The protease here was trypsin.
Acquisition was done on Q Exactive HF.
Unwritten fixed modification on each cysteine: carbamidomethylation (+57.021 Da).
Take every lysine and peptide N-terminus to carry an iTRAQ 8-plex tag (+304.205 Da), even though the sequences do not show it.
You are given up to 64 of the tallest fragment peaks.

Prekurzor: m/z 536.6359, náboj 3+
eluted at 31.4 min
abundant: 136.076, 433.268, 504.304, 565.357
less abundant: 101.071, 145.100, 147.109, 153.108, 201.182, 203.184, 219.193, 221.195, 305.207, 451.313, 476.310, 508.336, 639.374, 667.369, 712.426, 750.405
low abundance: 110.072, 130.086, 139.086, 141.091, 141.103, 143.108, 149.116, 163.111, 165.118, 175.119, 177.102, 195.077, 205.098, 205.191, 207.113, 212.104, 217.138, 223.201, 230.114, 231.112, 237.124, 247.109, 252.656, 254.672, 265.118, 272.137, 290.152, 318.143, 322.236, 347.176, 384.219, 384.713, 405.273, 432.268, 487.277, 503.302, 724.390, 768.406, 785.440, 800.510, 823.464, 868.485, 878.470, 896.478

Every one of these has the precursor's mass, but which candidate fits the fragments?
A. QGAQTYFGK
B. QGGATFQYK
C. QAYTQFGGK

Which one? C, QAYTQFGGK. Counting the matched b and y ions gives 4 for A, 2 for B and 10 for C.

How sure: 0.99
Peak labels: 101.071 = imm. Q; 136.076 = imm. Y; 177.102 = internal FG-28; 205.098 = internal FG; 230.114 = internal TQ; 237.124 = internal YT-28; 254.672 = y2(2+); 265.118 = internal YT; 405.273 = a1; 433.268 = b1; 451.313 = y1; 476.310 = a2; 487.277 = b2-17; 504.304 = b2; 508.336 = y2; 565.357 = y3; 639.374 = a3; 667.369 = b3; 712.426 = y4; 750.405 = b4-18; 768.406 = b4; 823.464 = y5-17; 878.470 = b5-18; 896.478 = b5